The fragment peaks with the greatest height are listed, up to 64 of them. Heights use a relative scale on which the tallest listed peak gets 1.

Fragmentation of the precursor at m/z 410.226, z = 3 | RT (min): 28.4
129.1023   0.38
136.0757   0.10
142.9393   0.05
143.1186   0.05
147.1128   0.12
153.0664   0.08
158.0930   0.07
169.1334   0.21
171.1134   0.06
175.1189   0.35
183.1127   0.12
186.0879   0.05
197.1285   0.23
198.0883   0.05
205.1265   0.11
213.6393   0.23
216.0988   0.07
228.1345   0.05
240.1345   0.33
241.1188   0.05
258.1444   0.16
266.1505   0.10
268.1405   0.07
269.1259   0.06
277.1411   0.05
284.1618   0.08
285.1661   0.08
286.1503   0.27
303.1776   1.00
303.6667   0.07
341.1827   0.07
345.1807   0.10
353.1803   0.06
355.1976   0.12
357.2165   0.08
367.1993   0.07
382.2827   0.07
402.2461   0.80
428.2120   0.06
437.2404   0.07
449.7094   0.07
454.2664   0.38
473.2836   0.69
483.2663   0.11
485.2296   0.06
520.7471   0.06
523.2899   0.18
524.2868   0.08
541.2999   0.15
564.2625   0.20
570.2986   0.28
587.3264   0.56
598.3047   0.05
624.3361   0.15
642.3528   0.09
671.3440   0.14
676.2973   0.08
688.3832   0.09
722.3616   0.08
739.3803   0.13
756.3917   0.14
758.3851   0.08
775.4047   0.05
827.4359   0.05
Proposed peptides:
1. KEPVSTNAVQR: 99%
Intensity explained: 70% | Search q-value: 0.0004 | From protein: Pseudouridylate synthase RPUSD4, mitochondrial (RPUSD4, Q96CM3) | Location: 61-71 | Precursor neutral mass: 1227.656 Da | Order not fixed by the main ion series: K1-E2
Fragment assignments: 303.1776 y2 | 402.2461 y3 | 473.2836 y4 | 587.3264 y5 | 454.2664 b4 | 175.1189 y1 | 240.1345 b2-H2O | 570.2986 y5-NH3 | 286.1503 y2-NH3 | 197.1285 PV internal | 169.1334 PV-CO internal | 523.2899 b5-H2O | 258.1444 b2 | 624.3361 b6-H2O | 541.2999 b5 | 756.3917 b7 | 671.3440 y6-NH3 | 355.1976 b3 | 266.1505 PVS-H2O internal | 642.3528 b6 | 285.1661 y2-H2O | 758.3851 y7-NH3 | 284.1618 PVS internal | 216.0988 TN internal | 437.2404 b4-NH3 | 158.0930 y1-NH3 | 171.1134 AV internal | 775.4047 y7 | 143.1186 AV-CO internal | 186.0879 NA internal | 228.1345 VQ internal | 198.0883 TN-H2O internal | 241.1188 b2-NH3

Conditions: The sample comes from Homo sapiens. Proteins were cut into peptides with trypsin. For these measurements the instrument was Orbitrap Exploris 480 and fragmentation was done by HCD.